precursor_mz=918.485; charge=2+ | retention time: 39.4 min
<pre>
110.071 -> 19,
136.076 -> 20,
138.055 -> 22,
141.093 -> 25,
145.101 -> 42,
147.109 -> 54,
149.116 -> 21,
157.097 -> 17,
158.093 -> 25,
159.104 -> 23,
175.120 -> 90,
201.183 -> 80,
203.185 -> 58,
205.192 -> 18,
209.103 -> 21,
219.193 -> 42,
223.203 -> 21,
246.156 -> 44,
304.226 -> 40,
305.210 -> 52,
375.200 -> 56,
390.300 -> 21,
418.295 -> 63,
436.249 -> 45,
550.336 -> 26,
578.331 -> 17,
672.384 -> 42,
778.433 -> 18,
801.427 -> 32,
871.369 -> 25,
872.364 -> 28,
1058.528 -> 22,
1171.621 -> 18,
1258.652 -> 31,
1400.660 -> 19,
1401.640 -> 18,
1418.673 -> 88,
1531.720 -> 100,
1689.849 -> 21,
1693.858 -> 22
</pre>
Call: [iTRAQ8plex]-IC[Carbamidomethyl]SLQEEQQQLR (firm, 99%)
Formula: C69[13C]7H130N23[15N]O26S
Calculated monoisotopic mass: 1834.9514 Da
Cleavages seen: 7 of 11
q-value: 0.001
Stretches of unproven order: Q5-E6, Q8-L11
Assigned peaks:
ion	m/z
y1-NH3	158.093
y1	175.120
a1	390.300
b1	418.295
a2	550.336
b2	578.331
y5	672.384
b4	778.433
y6	801.427
y8	1058.528
y9	1171.621
y10	1258.652
y11-H2O	1400.660
y11-NH3	1401.640
y11	1418.673
b10-NH3	1531.720

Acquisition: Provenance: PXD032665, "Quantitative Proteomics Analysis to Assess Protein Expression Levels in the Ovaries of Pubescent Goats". The sample under study is from Capra hircus. Conditions of this sample: strain: Anhui white goat; material: ovary; itraq mix: prepubertal and pubertal ovaries. Digested with trypsin. The mass spectrometer was Q Exactive HF.